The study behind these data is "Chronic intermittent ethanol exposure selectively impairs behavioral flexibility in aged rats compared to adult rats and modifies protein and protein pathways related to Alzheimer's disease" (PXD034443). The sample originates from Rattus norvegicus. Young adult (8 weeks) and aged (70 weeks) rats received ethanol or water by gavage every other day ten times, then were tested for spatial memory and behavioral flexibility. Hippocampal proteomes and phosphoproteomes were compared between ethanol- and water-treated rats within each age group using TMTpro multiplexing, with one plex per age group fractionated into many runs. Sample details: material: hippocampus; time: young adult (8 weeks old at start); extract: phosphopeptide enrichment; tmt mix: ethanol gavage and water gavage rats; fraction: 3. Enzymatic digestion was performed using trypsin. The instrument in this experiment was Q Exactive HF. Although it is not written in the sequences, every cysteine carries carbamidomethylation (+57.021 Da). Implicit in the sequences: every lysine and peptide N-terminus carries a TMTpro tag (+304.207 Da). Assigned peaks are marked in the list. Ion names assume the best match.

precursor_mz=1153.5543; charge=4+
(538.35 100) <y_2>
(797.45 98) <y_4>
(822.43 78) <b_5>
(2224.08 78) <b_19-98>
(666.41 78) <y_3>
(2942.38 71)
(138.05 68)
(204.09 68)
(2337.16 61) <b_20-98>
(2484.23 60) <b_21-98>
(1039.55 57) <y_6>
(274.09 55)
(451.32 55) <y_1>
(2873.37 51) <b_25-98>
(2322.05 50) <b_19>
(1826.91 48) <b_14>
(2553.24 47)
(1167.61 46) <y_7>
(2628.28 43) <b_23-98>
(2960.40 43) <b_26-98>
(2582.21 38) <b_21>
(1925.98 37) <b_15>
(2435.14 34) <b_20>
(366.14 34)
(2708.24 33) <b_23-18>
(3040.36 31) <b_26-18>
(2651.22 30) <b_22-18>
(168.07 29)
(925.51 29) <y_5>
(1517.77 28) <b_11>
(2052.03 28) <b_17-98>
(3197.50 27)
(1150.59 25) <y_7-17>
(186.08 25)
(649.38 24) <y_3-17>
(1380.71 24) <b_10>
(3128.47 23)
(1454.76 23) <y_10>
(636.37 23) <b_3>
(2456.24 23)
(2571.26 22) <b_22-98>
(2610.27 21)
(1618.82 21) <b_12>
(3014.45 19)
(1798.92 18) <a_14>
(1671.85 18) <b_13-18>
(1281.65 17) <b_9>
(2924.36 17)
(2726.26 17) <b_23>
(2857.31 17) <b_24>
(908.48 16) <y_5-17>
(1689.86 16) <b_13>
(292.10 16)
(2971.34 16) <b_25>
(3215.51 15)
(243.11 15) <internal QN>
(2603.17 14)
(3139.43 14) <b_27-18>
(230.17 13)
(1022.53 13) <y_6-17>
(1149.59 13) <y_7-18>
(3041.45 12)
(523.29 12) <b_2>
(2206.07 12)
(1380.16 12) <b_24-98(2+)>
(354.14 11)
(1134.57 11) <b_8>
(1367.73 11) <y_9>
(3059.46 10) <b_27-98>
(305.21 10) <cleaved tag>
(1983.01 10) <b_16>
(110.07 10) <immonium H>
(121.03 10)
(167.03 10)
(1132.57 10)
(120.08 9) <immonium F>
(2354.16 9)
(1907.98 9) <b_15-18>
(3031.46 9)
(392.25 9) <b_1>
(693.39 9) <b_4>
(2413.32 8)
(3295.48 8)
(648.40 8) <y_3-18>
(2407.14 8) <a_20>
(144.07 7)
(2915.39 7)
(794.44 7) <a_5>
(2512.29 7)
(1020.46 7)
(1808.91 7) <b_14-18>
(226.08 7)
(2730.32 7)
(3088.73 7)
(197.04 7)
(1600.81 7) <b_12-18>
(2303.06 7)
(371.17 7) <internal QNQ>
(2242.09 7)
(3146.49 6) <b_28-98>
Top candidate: SMIGEPTNFVHTAHVGS[Phospho]GDLFSGMNSVSSIQNQMQSK [80%]; else SMIGEPTNFVHTAHVGSGDLFS[Phospho]GMNSVSSIQNQMQSK [15%]
Positional isomers that this scan does not fully resolve.